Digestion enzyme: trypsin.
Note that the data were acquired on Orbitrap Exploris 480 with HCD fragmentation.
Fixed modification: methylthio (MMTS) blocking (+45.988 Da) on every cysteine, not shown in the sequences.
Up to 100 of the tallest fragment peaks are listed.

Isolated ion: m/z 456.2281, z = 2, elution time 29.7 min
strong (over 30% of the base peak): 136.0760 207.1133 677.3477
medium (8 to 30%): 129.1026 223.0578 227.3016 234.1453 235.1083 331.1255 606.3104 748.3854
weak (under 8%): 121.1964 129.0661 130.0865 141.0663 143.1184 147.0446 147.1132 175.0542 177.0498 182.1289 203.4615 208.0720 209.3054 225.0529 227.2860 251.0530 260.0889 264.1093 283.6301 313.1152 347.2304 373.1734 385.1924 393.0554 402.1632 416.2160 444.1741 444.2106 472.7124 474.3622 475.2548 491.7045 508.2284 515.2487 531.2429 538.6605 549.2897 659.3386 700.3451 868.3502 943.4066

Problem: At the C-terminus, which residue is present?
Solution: The residue is lysine (K).

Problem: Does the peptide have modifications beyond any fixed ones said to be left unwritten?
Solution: No, none.

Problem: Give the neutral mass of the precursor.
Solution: Take the m/z, subtract 1.00728, multiply what remains by 2, and you get 910.442 Da.

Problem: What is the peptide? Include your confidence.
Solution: YAAGSDISK (near certain)

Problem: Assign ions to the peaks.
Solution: 129.0661 -> internal-AG, 129.1026 -> y1-H2O, 130.0865 -> y1-NH3, 136.0760 -> imm(Y), 147.1132 -> y1, 207.1133 -> a2, 234.1453 -> y2, 235.1083 -> b2, 260.0889 -> internal-GSD, 331.1255 -> internal-AGSD, 347.2304 -> y3, 373.1734 -> internal-GSDI, 549.2897 -> y5, 606.3104 -> y6, 659.3386 -> y7-H2O, 677.3477 -> y7, 748.3854 -> y8

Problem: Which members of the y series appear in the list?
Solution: y1, y2, y3, y5, y6, y7 and y8.

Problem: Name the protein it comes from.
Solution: Nodulin-like protein (At2g34350, O80784), residues 2042 to 2050 (shared; other genes: 4).

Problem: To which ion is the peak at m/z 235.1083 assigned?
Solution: m/z 235.1083 is labelled b2, which refers to the first 2 residues (YA), charge 1+.